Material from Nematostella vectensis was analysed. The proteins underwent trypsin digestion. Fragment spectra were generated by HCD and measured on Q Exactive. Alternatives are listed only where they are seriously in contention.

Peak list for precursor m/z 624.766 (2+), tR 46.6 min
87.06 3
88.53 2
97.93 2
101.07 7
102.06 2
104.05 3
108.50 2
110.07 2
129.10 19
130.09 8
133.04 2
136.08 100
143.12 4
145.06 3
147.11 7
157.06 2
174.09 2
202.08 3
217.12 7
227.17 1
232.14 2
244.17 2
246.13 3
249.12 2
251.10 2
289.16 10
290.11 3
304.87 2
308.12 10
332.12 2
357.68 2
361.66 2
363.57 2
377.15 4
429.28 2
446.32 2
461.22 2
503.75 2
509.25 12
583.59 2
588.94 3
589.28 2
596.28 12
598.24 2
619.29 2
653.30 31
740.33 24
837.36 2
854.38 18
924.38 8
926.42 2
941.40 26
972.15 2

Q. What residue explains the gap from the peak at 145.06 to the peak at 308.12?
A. Gap: 163.06 | Match: tyrosine (Y) | Residue mass: 163.06

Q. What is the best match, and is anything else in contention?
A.
  SGYSNSGSGYGGR 99%

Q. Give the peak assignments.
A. [(87.06, "immonium N"), (136.08, "immonium Y"), (145.06, "b2"), (202.08, "internal SN"), (232.14, "y2"), (251.10, "internal YS"), (289.16, "y3"), (290.11, "b3-18"), (308.12, "b3"), (361.66, "y8-18^2"), (377.15, "b4-18"), (509.25, "y5"), (596.28, "y6"), (653.30, "y7"), (740.33, "y8"), (837.36, "y9-17"), (854.38, "y9"), (924.38, "y10-17"), (941.40, "y10")]

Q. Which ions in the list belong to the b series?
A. b2 and b3.

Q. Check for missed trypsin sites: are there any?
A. Zero.

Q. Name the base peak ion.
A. The signal at m/z 136.08 corresponds to immonium Y, namely the immonium ion of tyrosine.